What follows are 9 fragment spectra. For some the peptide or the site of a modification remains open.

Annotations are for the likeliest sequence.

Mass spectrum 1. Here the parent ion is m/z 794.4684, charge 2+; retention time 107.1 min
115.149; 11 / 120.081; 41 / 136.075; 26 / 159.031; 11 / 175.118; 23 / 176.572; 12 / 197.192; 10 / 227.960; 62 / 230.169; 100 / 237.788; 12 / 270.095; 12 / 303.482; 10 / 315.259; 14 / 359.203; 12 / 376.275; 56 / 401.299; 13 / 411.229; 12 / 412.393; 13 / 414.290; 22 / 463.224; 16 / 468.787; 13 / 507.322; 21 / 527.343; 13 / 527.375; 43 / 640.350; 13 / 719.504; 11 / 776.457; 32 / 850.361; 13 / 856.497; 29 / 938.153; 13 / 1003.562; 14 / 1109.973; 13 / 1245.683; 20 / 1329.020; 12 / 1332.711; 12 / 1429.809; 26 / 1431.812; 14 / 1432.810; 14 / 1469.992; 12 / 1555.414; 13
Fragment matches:
m/z 175.118: y1
m/z 359.203: y3
m/z 1245.683: y11
m/z 414.290: b2
m/z 856.497: b6
m/z 1003.562: b7
m/z 315.259: a1
m/z 120.081: F immonium
m/z 230.169: cleaved tag
Match: (+229.16)-LAEALEFLLPSR
Match confidence: 80%

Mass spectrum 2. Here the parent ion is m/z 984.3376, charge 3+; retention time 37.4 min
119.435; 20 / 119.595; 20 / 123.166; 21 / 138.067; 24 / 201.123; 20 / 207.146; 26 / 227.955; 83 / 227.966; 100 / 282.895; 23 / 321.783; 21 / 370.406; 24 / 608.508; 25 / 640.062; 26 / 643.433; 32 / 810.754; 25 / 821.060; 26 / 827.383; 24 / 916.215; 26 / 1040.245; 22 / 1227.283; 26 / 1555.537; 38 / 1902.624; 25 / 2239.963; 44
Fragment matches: no ion series assigned
Match: unknown

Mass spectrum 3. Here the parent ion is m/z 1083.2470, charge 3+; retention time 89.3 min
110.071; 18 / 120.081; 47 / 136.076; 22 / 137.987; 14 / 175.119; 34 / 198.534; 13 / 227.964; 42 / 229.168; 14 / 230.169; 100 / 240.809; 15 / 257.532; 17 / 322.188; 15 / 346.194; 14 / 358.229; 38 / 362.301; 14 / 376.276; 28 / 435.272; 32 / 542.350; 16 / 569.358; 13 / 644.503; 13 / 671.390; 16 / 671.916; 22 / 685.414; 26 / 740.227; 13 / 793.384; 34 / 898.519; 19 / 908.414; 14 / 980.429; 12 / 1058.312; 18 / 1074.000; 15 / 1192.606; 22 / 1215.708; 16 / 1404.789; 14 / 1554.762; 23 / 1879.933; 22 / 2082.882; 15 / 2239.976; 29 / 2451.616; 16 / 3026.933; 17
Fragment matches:
m/z 175.119: y1
m/z 322.188: y2
m/z 435.272: y3
m/z 793.384: y6
m/z 908.414: y7
m/z 358.229: b1
m/z 542.350: b3
m/z 671.390: b4
m/z 898.519: b6
m/z 685.414: b8^2
m/z 569.358: internal K(+229.16)NP
m/z 120.081: F immonium
m/z 230.169: cleaved tag
Match: (+229.16)-QLAELNK(+229.16)NPVEGFSAGLIDENDIFR
Match confidence: 90%
Error: -3.0 ppm
Matched intensity: 46%
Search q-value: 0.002

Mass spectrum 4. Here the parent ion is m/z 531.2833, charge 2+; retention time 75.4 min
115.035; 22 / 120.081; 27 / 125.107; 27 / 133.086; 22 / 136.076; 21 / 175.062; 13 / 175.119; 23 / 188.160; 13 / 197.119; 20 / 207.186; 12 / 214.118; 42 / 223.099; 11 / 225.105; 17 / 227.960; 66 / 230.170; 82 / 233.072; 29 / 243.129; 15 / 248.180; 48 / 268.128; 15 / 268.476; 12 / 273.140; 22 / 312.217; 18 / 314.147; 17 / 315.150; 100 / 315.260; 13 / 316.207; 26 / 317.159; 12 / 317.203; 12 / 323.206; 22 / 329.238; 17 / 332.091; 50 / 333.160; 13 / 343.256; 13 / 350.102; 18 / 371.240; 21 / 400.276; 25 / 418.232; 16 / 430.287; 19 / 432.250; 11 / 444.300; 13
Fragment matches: no ion series assigned
Match: unidentified

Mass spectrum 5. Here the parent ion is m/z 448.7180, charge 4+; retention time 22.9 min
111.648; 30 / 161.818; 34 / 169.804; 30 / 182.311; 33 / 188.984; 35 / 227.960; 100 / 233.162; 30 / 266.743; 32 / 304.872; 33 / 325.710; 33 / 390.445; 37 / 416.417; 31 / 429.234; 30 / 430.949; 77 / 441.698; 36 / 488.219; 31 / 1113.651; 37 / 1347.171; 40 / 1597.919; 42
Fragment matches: no ion series assigned
Match: unknown

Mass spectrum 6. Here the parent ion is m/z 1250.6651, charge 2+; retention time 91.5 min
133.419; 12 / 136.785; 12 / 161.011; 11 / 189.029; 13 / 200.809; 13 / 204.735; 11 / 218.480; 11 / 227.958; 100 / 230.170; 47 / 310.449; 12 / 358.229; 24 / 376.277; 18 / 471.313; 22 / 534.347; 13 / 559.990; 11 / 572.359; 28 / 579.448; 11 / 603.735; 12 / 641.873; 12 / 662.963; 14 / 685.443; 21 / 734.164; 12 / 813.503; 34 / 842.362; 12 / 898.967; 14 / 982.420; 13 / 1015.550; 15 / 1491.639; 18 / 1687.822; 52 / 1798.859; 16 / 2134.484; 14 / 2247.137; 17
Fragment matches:
m/z 1687.822: y15
m/z 358.229: b1
m/z 471.313: b2
m/z 572.359: b3
m/z 685.443: b4
m/z 813.503: b5
m/z 1798.859: y16-NH3
m/z 230.170: cleaved tag
Match: (+229.16)-QLTLQPQMGTAYINAVFYGR
Match confidence: 90%
Error: +0.4 ppm
Matched intensity: 38%
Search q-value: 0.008

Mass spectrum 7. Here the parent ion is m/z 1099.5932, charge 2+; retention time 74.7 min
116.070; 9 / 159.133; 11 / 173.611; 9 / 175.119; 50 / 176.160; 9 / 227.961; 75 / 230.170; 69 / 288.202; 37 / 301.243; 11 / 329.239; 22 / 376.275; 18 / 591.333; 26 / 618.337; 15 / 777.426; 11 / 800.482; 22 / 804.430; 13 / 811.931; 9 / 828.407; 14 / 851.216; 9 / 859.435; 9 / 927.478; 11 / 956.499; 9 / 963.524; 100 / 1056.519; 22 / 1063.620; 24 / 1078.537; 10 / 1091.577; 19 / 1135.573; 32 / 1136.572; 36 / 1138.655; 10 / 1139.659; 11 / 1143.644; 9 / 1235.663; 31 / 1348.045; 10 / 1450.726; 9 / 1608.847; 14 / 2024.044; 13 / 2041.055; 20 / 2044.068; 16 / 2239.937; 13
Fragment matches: no ion series assigned
Match: not identified

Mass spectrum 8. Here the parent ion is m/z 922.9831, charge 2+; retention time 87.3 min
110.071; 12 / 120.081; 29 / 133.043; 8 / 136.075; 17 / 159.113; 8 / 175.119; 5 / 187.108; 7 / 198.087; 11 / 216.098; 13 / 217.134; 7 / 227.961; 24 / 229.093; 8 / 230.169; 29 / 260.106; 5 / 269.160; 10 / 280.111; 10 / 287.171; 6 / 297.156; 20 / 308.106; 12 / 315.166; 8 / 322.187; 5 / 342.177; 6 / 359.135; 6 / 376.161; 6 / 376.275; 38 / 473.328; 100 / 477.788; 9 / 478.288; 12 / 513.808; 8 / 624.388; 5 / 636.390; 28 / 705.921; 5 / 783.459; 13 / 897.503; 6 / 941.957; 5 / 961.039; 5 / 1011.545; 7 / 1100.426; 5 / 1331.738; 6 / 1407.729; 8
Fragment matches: no ion series assigned
Match: no reliable match

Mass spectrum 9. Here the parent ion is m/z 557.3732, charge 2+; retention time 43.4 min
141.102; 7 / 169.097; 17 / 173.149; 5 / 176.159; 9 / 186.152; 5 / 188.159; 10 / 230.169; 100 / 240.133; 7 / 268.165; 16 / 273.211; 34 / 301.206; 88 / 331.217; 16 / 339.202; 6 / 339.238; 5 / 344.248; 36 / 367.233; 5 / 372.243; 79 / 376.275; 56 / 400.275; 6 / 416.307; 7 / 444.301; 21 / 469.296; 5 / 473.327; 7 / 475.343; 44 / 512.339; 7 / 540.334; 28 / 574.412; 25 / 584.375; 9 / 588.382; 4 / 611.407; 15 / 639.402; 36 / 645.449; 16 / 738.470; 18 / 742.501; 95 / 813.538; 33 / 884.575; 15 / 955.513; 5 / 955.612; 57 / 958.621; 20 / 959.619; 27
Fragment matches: no ion series assigned
Match: unassigned

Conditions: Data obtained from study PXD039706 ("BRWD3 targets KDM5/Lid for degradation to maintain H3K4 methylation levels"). Source species: Drosophila melanogaster. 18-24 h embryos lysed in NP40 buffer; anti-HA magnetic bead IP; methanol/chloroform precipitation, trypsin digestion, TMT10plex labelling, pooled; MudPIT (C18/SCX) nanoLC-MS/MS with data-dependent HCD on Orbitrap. The sample: material: embryos; time: 18-24 h after egg laying; extract: anti-HA immunoprecipitation; mixed conditions: BRWD3-HA IP and Oregon-R control IP, 3 replicates each. Cleavage enzyme: trypsin. The spectra come from Orbitrap Fusion, and fragmentation was by HCD.